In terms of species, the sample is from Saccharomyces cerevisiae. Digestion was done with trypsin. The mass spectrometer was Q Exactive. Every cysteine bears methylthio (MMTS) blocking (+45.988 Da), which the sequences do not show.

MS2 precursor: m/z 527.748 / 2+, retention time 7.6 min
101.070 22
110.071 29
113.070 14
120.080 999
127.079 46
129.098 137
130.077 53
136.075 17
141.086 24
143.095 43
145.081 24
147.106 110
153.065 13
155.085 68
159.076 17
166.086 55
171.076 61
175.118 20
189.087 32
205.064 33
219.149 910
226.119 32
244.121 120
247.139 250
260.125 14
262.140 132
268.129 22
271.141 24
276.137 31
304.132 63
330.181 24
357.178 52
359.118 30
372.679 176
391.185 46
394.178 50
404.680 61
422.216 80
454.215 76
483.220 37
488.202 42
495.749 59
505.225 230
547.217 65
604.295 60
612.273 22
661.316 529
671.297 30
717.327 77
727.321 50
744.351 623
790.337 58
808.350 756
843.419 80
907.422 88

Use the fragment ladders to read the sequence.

The 2+ precursor ion, m/z 527.748, has neutral mass 1053.481 Da.

Stepping through the y ions from the C-terminus, beginning from water plus a proton (19.018):
y2 262.140: +243.122 = possibly D + K, or R + S
y3 391.185: +129.045 = E
y4 505.225: +114.040 = N
y5 604.295: +99.070 = V
y6 661.316: +57.021 = G
y7 808.350: +147.034 = M(+15.99)
y8 907.422: +99.072 = V
Remaining mass between the last y ion and MH+: 147.07 = F

b ions in order from the N-terminus, measured from a proton (1.007):
b2 247.139: +246.132 = possibly F + V
b3 394.178: +147.039 = M(+15.99)

From these steps alone: FVM(ox)GVNE<243.122>.

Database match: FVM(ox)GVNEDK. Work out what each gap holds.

- DK: calculated 243.122, observed 243.122
Its calculated mass is 1053.480 Da, and the precursor gives 1053.481.

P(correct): 99%
Fragment ions: 120.080 = immonium F, 205.064 = M(ox)G internal, 219.149 = a(2)+, 247.139 = b(2)+, 262.140 = y(2)+, 271.141 = GVN internal, 304.132 = VM(ox)G internal, 330.181 = b(3)-CH4SO+, 359.118 = NED internal, 372.679 = y(7)-CH4SO++, 391.185 = y(3)+, 394.178 = b(3)+, 404.680 = y(7)++, 422.216 = y(8)-CH4SO++, 454.215 = y(8)++, 488.202 = y(4)-NH3+, 495.749 = p-CH4SO++, 505.225 = y(4)+, 604.295 = y(5)+, 661.316 = y(6)+, 744.351 = y(7)-CH4SO+, 790.337 = y(7)-H2O+, 808.350 = y(7)+, 843.419 = y(8)-CH4SO+, 907.422 = y(8)+